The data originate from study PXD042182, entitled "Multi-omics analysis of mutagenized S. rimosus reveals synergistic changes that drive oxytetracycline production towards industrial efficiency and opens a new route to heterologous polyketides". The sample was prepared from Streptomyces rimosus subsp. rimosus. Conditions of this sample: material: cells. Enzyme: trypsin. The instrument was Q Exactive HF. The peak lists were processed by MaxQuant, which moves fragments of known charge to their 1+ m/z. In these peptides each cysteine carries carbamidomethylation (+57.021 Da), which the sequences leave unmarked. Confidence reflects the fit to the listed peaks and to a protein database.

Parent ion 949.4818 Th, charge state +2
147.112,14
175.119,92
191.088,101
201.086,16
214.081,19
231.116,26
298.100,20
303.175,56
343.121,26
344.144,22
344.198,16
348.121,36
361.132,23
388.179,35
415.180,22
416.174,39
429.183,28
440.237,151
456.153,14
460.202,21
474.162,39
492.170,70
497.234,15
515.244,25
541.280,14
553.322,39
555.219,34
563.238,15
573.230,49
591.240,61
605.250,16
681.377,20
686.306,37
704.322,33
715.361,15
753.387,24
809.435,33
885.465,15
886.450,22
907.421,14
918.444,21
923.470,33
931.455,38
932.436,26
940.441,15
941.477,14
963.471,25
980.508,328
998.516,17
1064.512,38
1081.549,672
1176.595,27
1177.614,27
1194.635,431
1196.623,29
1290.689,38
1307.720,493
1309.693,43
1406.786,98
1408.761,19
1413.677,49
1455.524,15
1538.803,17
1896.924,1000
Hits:
#1 GSSEMVLLTGNQQIHQR (0.99)
PTMs: none
Calculated monoisotopic mass: 1896.9476 Da
Matched intensity: 62%
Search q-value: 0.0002
Source protein: LppX_LprAFG lipoprotein (SRIMR7_37200, A0ABY3ZDB8)
Location: 100-116
Residues whose order the peaks leave open: G1-E4
Explained peaks:
1081.55	y9
1307.72	y11
1194.64	y10
980.51	y8
440.24	y3
1406.79	y12
175.12	y1
492.17	b5
591.24	b6
303.18	y2
573.23	b6-H2O
474.16	b5-H2O
553.32	y4
1064.51	y9-NH3
1290.69	y11-NH3
686.31	b7-H2O
348.12	int. SEM
923.47	y7
809.44	y6
704.32	b7
1177.61	y10-NH3
343.12	b4-H2O
231.12	int. MV
963.47	y8-NH3
361.13	b4
918.44	b9
681.38	y5
214.08	b3-H2O
344.20	int. MVL
541.28	y9²⁺